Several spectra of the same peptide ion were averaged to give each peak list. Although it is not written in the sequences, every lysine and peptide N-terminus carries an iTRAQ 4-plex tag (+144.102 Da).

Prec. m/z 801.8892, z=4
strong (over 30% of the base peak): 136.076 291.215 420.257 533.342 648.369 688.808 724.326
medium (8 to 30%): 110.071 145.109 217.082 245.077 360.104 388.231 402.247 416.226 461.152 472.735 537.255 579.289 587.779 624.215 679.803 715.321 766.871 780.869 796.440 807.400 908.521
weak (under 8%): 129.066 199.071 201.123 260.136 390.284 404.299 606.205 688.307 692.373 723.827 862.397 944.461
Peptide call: DGVYLDHETSDALYTDEDLLFDLEK (99%)
Modifications: only the fixed ones | Molecular formula: C137[13C]6H214N30[15N]2O51 | Calculated monoisotopic mass: 3203.5278 Da | Intensity explained: 90% | Bond coverage: 17 of 24 | Order not fixed by the main ion series: G2-V3, S10-D11, T15-L19, L20-F21
What each peak is:
291.215,y1 +K
420.257,y2 +E
533.342,y3 +L
648.369,y4 +D
908.521,y6 +LF
260.136,b1 +D
416.226,b3 +GV
579.289,b4 +Y
692.373,b5 +L
807.400,b6 +D
944.461,b7 +H
472.735,b7²⁺
537.255,b8²⁺ +E
587.779,b9²⁺ +T
688.808,b11²⁺ +SD
724.326,b12²⁺ +A
780.869,b13²⁺ +L
862.397,b14²⁺ +Y
402.247,y2-H2O
679.803,b11-H2O²⁺
715.321,b12-H2O²⁺
388.231,a3
199.071,TD-H2O internal
217.082,TD internal
245.077,DE internal
360.104,DED internal
461.152,TDED internal
110.071,immonium H
136.076,immonium Y
145.109,intact tag

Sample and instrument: Sample species: Plasmodium falciparum. The spectra were recorded with HCD fragmentation.